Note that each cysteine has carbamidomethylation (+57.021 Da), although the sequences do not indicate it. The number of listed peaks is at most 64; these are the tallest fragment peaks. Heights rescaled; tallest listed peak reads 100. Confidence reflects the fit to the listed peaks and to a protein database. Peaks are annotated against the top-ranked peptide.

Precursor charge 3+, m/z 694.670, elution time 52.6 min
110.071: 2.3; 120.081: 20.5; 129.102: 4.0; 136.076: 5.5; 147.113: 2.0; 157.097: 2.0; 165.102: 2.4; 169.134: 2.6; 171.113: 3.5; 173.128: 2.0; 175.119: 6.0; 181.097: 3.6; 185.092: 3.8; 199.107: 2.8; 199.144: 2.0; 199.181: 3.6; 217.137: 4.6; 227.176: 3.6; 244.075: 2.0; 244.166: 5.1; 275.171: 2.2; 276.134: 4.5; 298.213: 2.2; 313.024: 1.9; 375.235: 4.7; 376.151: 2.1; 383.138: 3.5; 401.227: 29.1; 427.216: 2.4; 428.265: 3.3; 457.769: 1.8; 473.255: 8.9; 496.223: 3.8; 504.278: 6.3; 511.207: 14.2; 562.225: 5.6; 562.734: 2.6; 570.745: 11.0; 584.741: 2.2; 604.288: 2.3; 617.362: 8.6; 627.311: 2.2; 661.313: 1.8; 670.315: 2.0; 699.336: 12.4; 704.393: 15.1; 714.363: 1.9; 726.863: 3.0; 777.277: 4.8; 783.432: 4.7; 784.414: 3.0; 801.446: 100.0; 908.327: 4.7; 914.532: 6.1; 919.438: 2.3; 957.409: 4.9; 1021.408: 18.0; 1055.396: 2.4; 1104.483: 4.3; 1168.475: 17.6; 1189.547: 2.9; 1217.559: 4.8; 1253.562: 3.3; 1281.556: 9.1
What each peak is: y1 175.119; y3 375.235; y4 504.278; y5 617.362; y6 704.393; y7 801.446; y7^2 401.227; y8 914.532; y8^2 457.769; y15^2 919.438; b8 1021.408; b8^2 511.207; b9 1168.475; b9^2 584.741; b10 1281.556; y7-H2O 783.432; y7-NH3 784.414; b8-CH4SO 957.409; b9-CH4SO 1104.483; b10-CH4SO 1217.559; a2 217.137; a10 1253.562; internal PS-CO 157.097; internal PS 185.092; internal PSLE 427.216; Imm-F 120.081
Candidate sequences:
- IMDRM[+15.9949]ENDFLPSLELSR, 0.70
- IM[+15.9949]DRMENDFLPSLELSR, 0.25
The doubt is over which residue is modified.
Protein: Inositol polyphosphate 5-phosphatase OCRL (OCRL, Q01968) | Protein positions: 553-569 | Observed mass: 2080.988 Da

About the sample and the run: Sampled organism(s): Homo sapiens. Proteins were subjected to digestion with trypsin. Fragmentation was carried out by HCD.